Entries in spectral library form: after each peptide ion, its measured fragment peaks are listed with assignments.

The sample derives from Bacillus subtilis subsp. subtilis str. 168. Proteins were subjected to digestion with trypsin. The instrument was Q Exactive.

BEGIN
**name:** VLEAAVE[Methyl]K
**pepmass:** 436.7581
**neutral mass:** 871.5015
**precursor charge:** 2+
Peak	m/z	abundance [%]	label
1	110.072	72
2	112.087	3
3	112.470	2
4	115.087	2
5	116.071	5
6	120.081	20
7	126.618	2
8	127.087	3
9	129.102	18	y_1-H2O
10	130.086	15	y_1-NH3
11	133.061	2
12	135.950	2
13	136.076	3
14	138.055	23
15	138.066	5
16	141.102	25
17	143.118	5
18	147.113	19	y_1
19	155.082	9
20	155.118	3
21	156.102	30
22	169.096	4
23	171.113	5
24	182.103	1
25	183.113	14
26	184.097	4
27	185.165	100	a_2
28	187.109	2
29	187.145	3
30	199.181	4
31	202.053	4
32	202.127	24
33	204.133	5
34	207.125	2
35	209.092	3
36	209.140	23
37	211.309	1
38	212.140	4
39	213.160	26	b_2
40	215.140	4
41	219.081	4
42	221.103	9
43	226.119	2
44	235.119	2
45	237.135	23
46	242.150	5	int(AAV)
47	243.134	6
48	248.152	3
49	272.125	11	int(EAA)
50	274.131	8
51	282.182	5
52	290.171	29	y_2
53	292.140	29
54	314.169	6	int(LEA)
55	325.186	4
56	356.138	24
57	362.162	4
58	371.194	4	int(EAAV)
59	371.239	6
60	384.714	4
61	385.211	8	int(LEAA)
62	389.239	8	y_3
63	391.207	6
64	427.211	11
65	455.205	11
66	458.274	4
67	460.276	8	y_4
68	484.324	4
69	492.216	3
70	505.761	3
71	514.255	2
72	526.242	4
73	531.315	18	y_5
74	533.293	6
75	541.367	2
76	569.276	2
77	603.302	2
78	621.385	2
79	624.415	2
80	642.344	8	y_6-H2O
81	660.357	64	y_6
82	718.438	3
83	768.421	2
84	773.438	21	y_7
85	1017.558	10
86	1153.514	2
END
Confidence: 90%

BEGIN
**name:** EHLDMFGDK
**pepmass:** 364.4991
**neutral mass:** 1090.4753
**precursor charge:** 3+
Peak	m/z	abundance [%]	label
1	104.053	15	immonium M
2	110.072	23	immonium H
3	120.081	100	immonium F
4	129.102	31	y_1-H2O
5	130.086	22	y_1-NH3
6	141.103	7
7	145.061	5
8	147.113	32	y_1
9	155.082	5
10	156.102	18
11	202.126	5
12	210.199	8
13	210.224	39
14	221.103	7
15	225.098	5
16	249.099	20	b_2-H2O
17	262.140	14	y_2
18	267.109	22	b_2
19	304.973	4
20	319.163	32	y_3
21	362.183	7	b_3-H2O
22	466.234	13	y_4
23	477.210	18	b_4-H2O
24	495.216	10	b_4
END
Confidence: 99%

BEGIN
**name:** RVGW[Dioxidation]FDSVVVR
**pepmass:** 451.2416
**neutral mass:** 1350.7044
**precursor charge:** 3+
Peak	m/z	abundance [%]	label
1	102.055	7
2	104.053	10
3	110.072	97
4	112.087	5	immonium R-NH3
5	120.081	100	b_2-NH3^2
6	124.112	10
7	128.107	29
8	129.102	17
9	129.113	2	a_1
10	130.086	6
11	136.076	30
12	138.092	7
13	141.139	7
14	143.118	6
15	146.060	7
16	147.113	8
17	155.117	5
18	157.133	19
19	157.249	3
20	158.093	10	y_1-NH3
21	159.113	8
22	166.061	7
23	169.061	9
24	171.149	8
25	172.832	3
26	173.070	3
27	173.129	67
28	175.119	44	y_1
29	177.102	5
30	182.129	6
31	183.113	14
32	187.108	3
33	187.144	22
34	195.088	4
35	196.235	3
36	197.128	5
37	199.143	6
38	199.180	7
39	201.123	41
40	202.401	3
41	204.135	3
42	211.156	3
43	215.139	11
44	224.041	38
45	226.037	38
46	228.182	3	a_2
47	228.711	3
48	232.140	78
49	235.144	4
50	249.159	3
51	252.172	7
52	254.149	10
53	256.176	6	b_2
54	257.160	15	y_2-NH3
55	274.188	18	y_2
56	278.152	6
57	280.165	5
58	296.197	7
59	313.199	21	b_3
60	330.225	20
61	338.209	5
62	347.168	21
63	356.237	10
64	365.181	11
65	373.255	68	y_3
66	387.272	17
67	426.228	3
68	448.912	4
69	460.252	9
70	465.708	5
71	472.322	6	y_4
72	473.683	3
73	502.301	9
74	503.273	8	a_4
75	531.268	27	b_4
76	532.287	6
77	544.343	4
78	551.318	20
79	559.358	32	y_5
80	560.808	6
81	570.268	3
82	588.843	4
83	589.330	63
84	607.321	11
85	645.396	10
86	650.362	5
87	664.343	60
88	674.383	11	y_6
89	678.329	6	b_5
90	702.415	92
91	793.368	8	b_6
92	794.357	3
93	801.398	43
94	803.461	49
95	813.444	4
96	815.499	5
97	862.387	4	b_7-H2O
98	880.385	3	b_7
99	1326.213	3
100	1445.790	21
END
Confidence: 90%